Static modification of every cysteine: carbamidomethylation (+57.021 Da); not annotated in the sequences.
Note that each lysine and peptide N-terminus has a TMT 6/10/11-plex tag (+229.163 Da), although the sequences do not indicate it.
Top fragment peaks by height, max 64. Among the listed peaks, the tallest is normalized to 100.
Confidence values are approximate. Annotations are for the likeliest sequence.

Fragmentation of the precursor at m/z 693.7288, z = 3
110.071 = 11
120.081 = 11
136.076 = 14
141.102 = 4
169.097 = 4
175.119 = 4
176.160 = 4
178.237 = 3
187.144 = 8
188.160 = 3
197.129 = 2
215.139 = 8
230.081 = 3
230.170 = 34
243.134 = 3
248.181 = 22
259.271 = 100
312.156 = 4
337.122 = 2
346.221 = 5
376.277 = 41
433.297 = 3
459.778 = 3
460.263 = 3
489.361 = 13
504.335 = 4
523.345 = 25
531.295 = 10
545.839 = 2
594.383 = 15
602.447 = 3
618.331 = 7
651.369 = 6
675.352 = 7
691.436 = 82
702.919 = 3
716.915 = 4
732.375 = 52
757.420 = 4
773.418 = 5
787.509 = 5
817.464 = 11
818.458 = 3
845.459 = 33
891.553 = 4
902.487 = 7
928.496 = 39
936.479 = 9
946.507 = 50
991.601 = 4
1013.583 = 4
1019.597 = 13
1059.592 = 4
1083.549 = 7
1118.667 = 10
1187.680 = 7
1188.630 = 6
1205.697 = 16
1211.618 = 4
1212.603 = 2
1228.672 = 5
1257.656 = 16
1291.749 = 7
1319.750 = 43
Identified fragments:
376.277 → y1 +K
523.345 → y2 +F
594.383 → y3 +A
691.436 → y4 +P
346.221 → y4^2
891.553 → y6 +SL
702.919 → y11^2
460.263 → b2 +TE
531.295 → b3 +A
618.331 → b4 +S
675.352 → b5 +G
732.375 → b6 +G
845.459 → b7 +I
946.507 → b8 +T
1059.592 → b9 +L
1188.630 → b10 +E
928.496 → b8-18
1257.656 → b11-18
817.464 → a7
141.102 → PA-28 internal
169.097 → PA internal
187.144 → IT-28 internal
197.129 → IT-18 internal
215.139 → IT internal
243.134 → LE internal
120.081 → F immonium
230.170 → cleaved tag
ID: TEASGGITLESLPAFK
ID confidence: near certain
Other possibilities: none close
Modifications: only the fixed ones | Precursor mass error: -0.9 ppm | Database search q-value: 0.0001 | Protein's organism: Bacillus subtilis | Neutral mass: 2078.165 Da | Order taken from the database: T1-E2, S11-L12

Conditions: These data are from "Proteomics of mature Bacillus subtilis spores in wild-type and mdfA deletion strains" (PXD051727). The sample derives from Bacillus subtilis PY79. The sample: strain: PY79; material: mature spores; extract: high pH reversed-phase peptide fraction; fraction: 5. Proteins were digested with trypsin. MS used: Orbitrap Fusion.